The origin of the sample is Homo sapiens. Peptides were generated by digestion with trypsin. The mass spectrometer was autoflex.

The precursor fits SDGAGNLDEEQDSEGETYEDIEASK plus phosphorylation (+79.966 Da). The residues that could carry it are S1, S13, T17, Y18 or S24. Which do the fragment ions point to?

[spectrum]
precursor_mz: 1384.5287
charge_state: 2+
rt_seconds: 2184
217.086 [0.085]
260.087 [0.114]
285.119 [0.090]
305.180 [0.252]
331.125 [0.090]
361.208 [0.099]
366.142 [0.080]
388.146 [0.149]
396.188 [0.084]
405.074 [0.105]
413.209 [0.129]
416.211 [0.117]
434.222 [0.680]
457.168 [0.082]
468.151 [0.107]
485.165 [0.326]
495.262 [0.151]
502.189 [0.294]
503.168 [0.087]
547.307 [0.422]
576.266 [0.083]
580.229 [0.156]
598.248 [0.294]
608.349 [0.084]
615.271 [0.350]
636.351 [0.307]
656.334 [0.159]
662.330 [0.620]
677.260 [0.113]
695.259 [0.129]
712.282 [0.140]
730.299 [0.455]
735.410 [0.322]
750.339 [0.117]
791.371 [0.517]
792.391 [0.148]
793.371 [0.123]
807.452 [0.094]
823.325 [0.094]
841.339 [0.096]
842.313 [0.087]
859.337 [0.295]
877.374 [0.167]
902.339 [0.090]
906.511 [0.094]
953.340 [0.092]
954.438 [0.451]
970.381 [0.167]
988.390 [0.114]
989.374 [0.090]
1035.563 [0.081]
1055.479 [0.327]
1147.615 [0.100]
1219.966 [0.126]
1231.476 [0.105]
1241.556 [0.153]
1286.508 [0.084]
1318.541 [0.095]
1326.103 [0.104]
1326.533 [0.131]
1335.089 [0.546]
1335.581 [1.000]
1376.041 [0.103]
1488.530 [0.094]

Modified at S13: SDGAGNLDEEQDS[+79.9663]EGETYEDIEASK. S13 fits y9 at 1055.479 and y11 at 1241.556; the alternative, T17, fails to. What is seen for y8 at 954.438, y9 at 1055.479 and y11 at 1241.556 fits S13 and does not fit Y18. On the basis of y4 at 434.222, y6 at 662.330 and y7 at 791.371, the site that fits is S13, not S24.

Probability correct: 99%
Assigned peaks:
b3	260.087
y3	305.180
b4	331.125
b5	388.146
y4-H2O	416.211
y4	434.222
b6-NH3	485.165
b6	502.189
y5	547.307
b7-NH3	598.248
b7	615.271
y6	662.330
b8-H2O	712.282
b8	730.299
y7	791.371
b9-H2O	841.339
b9-NH3	842.313
b9	859.337
y8	954.438
b10-H2O	970.381
b10	988.390
y9	1055.479
b12	1231.476
y11	1241.556